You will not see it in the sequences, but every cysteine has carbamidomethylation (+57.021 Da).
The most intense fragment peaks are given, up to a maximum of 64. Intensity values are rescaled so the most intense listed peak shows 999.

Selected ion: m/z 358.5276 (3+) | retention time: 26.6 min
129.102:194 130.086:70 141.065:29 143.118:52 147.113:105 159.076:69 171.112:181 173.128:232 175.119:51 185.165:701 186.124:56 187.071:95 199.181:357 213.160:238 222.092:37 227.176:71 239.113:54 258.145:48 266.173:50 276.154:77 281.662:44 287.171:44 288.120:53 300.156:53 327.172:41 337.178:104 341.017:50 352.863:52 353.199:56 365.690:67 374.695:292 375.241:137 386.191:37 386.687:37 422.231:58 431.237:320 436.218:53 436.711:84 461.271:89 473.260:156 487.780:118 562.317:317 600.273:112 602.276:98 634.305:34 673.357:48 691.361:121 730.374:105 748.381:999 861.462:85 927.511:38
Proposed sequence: ILAYTEGLHG
Reliability: 40%
Close rivals: GEPGIGTKGEK selected as M+1 - 35%; something else - 25%
What each peak is (top candidate):
227.176,b2
461.271,b4
562.317,b5
691.361,b6
748.381,b7
861.462,b8
673.357,b6-H2O
730.374,b7-H2O
199.181,a2

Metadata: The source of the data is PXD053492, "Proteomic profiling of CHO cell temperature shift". This sample is of Cricetulus griseus origin. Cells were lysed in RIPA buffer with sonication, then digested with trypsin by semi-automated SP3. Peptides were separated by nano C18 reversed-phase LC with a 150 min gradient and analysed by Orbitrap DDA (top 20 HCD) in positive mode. Sample conditions: strain: CHO-K1 (monoclonal antibody producing); material: cells; medium: SFM-II; treatment: 37 °C (no shift). The protein sample was treated with trypsin for digestion. Note that the data were acquired on Orbitrap Eclipse with HCD fragmentation.